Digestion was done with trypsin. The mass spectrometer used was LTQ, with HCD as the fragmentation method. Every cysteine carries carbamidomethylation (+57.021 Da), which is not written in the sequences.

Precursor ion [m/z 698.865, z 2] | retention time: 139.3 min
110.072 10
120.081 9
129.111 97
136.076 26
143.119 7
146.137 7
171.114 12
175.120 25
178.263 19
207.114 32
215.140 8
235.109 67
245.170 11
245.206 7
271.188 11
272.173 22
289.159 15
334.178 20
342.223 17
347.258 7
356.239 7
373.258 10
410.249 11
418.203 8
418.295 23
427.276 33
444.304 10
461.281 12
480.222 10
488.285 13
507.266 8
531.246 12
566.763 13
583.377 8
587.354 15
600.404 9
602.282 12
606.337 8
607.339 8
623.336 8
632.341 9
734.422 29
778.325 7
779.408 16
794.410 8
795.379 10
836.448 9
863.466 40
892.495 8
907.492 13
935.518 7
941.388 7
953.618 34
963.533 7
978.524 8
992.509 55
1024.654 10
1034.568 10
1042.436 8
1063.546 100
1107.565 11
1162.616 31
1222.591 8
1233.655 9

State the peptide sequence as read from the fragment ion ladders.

The precursor at m/z 698.865, charge 2+, has a neutral mass of 1395.715 Da.

The y-ion series, read from the C-terminus, with a start of 19.018 (water plus a proton):
y1 175.120: +156.102 = R
y3 373.258: +198.138 = possibly V + V
y4 488.285: +115.027 = D
y5 587.354: +99.069 = V
y6 734.422: +147.068 = F
y7 863.466: +129.044 = E
y8 992.509: +129.043 = E
y9 1063.546: +71.037 = A
y10 1162.616: +99.070 = V
y11 1233.655: +71.039 = A
MH+ - last y ion: 163.07 = Y

b series, N-terminal residue first, counted from a proton (1.007):
b2 235.109: +234.102 = possibly A + Y, or F + S, or H + P (order not shown)
b3 334.178: +99.069 = V

Combined: YAVAEEFVD<gap 198.138>R. These steps give only the mass of each gap.

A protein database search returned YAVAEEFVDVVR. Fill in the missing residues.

The gap of 198.138 is VV, calculated 198.137.
Whole peptide: calculated 1395.703 Da, measured 1395.715.

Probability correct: 0.99
Peak assignments: immonium F 120.081 | immonium Y 136.076 | internal AV-CO 143.119 | internal AV 171.114 | y1 175.120 | a2 207.114 | b2 235.109 | b3 334.178 | y3 373.258 | y4 488.285 | y5 587.354 | y6 734.422 | y7 863.466 | y8 992.509 | y9 1063.546 | y10 1162.616 | y11 1233.655